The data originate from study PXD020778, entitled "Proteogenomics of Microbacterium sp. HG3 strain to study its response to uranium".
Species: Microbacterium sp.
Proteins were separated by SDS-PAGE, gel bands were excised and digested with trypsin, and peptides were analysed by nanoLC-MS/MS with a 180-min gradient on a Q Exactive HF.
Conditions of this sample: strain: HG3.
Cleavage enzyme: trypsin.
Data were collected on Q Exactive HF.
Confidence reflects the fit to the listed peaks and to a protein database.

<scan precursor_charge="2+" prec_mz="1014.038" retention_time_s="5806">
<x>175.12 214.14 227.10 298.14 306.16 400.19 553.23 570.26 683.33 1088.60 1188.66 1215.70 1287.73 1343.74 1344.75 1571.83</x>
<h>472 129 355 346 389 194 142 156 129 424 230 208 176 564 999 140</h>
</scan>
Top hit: PEASANIGVVGLAVMGSNLAR selected as M+1
Match probability: 0.75
Alternatives: none
Neutral mass: 2026.061 Da (M+1 peak)
Identified fragments:
- y1, 175.12
- y11, 1088.60
- y14, 1343.74
- b2, 227.10
- b3, 298.14
- b6, 570.26
- b7, 683.33
- b6-NH3, 553.23
- y14 isotope, 1344.75